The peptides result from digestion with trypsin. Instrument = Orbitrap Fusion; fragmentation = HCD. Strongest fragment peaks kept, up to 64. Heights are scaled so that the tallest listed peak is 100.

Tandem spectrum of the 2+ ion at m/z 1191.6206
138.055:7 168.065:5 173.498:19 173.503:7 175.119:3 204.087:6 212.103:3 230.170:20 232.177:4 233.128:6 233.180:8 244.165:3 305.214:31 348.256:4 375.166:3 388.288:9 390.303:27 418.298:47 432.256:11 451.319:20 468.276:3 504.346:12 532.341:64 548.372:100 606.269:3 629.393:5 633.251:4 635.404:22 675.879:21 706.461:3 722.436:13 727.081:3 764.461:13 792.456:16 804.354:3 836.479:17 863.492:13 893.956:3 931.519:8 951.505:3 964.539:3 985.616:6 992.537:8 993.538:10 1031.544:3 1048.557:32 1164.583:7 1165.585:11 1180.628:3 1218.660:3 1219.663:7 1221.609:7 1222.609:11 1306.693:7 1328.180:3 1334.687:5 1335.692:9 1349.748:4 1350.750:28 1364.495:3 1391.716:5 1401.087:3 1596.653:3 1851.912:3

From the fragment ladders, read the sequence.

The precursor sits at m/z 1191.6206 with charge 2+, so the neutral mass is 2381.227 Da.

y series, read from the C-terminus, beginning at water plus a proton (19.018):
y1 451.319: +432.301 = K(+304.21)
y2 548.372: +97.053 = P
y3 635.404: +87.032 = S
y4 722.436: +87.032 = S
y5 836.479: +114.043 = N
y6 951.505: +115.026 = D
y7 1048.557: +97.052 = P
y9 1218.660: +170.103 = a mass that would fit A + V, or G + L/I
Going from the last y ion to the whole peptide (MH+): 1163.57 = a gap, not read here

b ions read from the N-terminal end; the starting point is a proton (1.007):
b1 418.298: +417.291 = L/I with the terminal +304.21
b2 532.341: +114.043 = N
b3 629.393: +97.052 = P
b4 792.456: +163.063 = Y
b5 863.492: +71.036 = A
b6 992.537: +129.045 = E
b8 1164.583: +172.046 = a mass that would fit D + G
b9 1221.609: +57.026 = G
b10 1334.687: +113.078 = L/I

Putting the steps together: [+304.2071]-LNPYAE[172.046]GLPDNSSPK[+304.2071]. This is not a full sequence. L = Leu or Ile.

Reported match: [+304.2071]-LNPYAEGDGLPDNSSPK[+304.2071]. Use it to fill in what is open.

- GD: calculated 172.048, observed 172.046
Peptide mass: 2381.236 Da (calculated).

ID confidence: near certain
Annotation:
y1	451.319
y2	548.372
y3	635.404
y4	722.436
y5	836.479
y6	951.505
y7	1048.557
y9	1218.660
b1	418.298
b2	532.341
b3	629.393
b4	792.456
b5	863.492
b6	992.537
b8	1164.583
b9	1221.609
b10	1334.687
b7-H2O	1031.544
a1	390.303
a2	504.346
a4	764.461
a6	964.539
a10	1306.693
int(NP)	212.103
int(NPY)	375.166
int(PYAEGD)	633.251
whole tag	305.214